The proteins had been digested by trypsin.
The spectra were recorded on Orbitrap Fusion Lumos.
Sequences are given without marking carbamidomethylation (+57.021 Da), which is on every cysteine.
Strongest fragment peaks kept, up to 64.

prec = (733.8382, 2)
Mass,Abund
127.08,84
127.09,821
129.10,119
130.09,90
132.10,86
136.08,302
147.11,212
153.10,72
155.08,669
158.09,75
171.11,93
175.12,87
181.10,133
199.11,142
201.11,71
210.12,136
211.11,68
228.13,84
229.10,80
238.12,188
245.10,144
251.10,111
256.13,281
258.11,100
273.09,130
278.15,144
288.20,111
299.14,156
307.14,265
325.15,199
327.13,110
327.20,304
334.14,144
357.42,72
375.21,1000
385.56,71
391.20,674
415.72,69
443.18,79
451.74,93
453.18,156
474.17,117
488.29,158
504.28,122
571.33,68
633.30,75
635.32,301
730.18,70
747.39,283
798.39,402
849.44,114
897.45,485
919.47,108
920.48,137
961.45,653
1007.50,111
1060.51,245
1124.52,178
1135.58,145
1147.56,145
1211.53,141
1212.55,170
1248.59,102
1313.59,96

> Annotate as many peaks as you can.
147.11 y1; 278.15 y2; 375.21 y3; 488.29 y4; 635.32 y5; 798.39 y6; 961.45 y7; 1124.52 y8; 1211.53 y9; 155.08 b2; 256.13 b3; 129.10 y1-H2O; 130.09 y1-NH3; 571.33 y5-CH4SO; 897.45 y7-CH4SO; 1060.51 y8-CH4SO; 1248.59 y10-CH4SO; 238.12 b3-H2O; 325.15 b4-H2O; 127.09 a2; 228.13 a3; 171.11 internal PT-CO; 181.10 internal PT-H2O; 199.11 internal PT; 201.11 internal PM-CO; 229.10 internal PM; 251.10 internal SY; 299.14 internal YY-CO; 327.13 internal YY; 474.17 internal YYM(ox); 136.08 imm(Y)

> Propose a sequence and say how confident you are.
GPTSYYYM(ox)LPMK - fairly high, 85%; GPTSYYYMLPM(ox)K - very low, 15%
Localization is not certain.

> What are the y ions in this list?
y1, y2, y3, y4, y5, y6, y7, y8 and y9.

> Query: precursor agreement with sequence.
Against the calculated m/z of 733.8384, the error is -0.2 ppm.

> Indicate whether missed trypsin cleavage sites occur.
No.

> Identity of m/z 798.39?
For m/z 798.39, the assignment is y6: the last 6 residues (YMLPMK), charge 1+.